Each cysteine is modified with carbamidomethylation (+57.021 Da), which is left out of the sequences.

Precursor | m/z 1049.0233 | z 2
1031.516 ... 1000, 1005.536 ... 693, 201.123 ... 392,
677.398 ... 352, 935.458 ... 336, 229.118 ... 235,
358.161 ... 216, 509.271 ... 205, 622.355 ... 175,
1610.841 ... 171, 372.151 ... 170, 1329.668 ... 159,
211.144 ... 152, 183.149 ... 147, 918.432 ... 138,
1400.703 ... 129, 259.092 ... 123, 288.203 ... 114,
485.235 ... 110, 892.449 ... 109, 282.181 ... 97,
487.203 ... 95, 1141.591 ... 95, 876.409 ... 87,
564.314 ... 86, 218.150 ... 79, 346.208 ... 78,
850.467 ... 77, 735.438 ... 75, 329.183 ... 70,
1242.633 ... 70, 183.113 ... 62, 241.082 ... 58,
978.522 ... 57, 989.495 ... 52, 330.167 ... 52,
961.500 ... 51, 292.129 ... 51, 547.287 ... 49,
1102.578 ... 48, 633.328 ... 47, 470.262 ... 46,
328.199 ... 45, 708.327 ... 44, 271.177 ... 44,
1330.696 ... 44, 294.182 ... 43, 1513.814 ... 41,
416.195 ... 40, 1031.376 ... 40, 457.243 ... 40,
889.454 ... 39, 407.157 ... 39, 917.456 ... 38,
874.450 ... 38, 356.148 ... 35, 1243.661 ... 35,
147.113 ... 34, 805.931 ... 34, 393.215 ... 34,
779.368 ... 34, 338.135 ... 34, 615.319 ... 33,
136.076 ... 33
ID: N(deam)LEEPLASTYQDILYQAK
Estimated confidence: 99%
Mods: deamidation on N1
Calculated monoisotopic mass: 2096.0314 Da
Error: +0.3 ppm
Matched intensity: 39%
Stretches of unproven order: N1-L2, P5-L6
Identified fragments: imm. Y = 136.076, y1 = 147.113, a2 = 201.123, y2 = 218.150, b2 = 229.118, internal PLA = 282.181, y3-H2O = 328.199, y3-NH3 = 329.183, a3 = 330.167, internal EEP-H2O = 338.135, y3 = 346.208, internal EEP = 356.148, b3 = 358.161, internal YQD = 407.157, internal QDIL = 470.262, b4 = 487.203, y4 = 509.271, y5 = 622.355, internal PLASTY = 633.328, y6 = 735.438, y14++ = 805.931, y7 = 850.467, y8-NH3 = 961.500, y8 = 978.522, y9 = 1141.591, y10 = 1242.633, y11 = 1329.668, y12 = 1400.703, y14 = 1610.841

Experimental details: Material from Homo sapiens was analysed. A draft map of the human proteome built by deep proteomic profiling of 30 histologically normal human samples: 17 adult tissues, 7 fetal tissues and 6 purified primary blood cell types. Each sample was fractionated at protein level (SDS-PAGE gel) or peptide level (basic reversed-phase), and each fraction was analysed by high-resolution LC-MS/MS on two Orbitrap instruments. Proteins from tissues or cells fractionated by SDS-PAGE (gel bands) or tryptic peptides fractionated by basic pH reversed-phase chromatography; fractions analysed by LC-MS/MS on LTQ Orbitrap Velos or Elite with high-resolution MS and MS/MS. Sample conditions: clinical group: histologically normal; time: adult; material: monocytes; extract: basic reversed-phase peptide fractionation; method: basic reversed-phase fractionation, LTQ Orbitrap Elite; fraction: 11. Method used for fragmentation: HCD.